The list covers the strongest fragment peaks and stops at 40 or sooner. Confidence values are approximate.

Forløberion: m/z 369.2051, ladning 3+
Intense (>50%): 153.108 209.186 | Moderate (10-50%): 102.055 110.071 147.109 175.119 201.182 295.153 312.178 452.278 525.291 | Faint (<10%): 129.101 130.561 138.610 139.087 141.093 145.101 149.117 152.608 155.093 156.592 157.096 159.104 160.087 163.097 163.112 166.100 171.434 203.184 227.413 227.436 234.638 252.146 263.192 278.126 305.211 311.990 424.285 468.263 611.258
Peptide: [iTRAQ8plex]-FEGGVHR
Match probability: 0.95
Chemical formula: C42[13C]7H76N15[15N]O13; Monoisotopic mass: 1104.5983 Da; Precursor error: -4.4 ppm; Explained intensity: 39%; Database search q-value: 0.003; Observed mass: 1104.593 Da; Residues whose order the peaks leave open: G4-V5
Identified fragments: immonium E = 102.06, immonium H = 110.07, y(2)^2 = 156.59, y(1) = 175.12, y(4)^2 = 234.64, y(2)-NH3 = 295.15, cleaved tag = 305.21, y(2) = 312.18, a(1) = 424.29, b(1) = 452.28, y(4) = 468.26, y(5) = 525.29

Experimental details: The origin of the sample is Capra hircus. Sample conditions: strain: Anhui white goat; material: ovary; itraq mix: prepubertal and pubertal ovaries. Cleaved with trypsin. These spectra were measured on Q Exactive HF.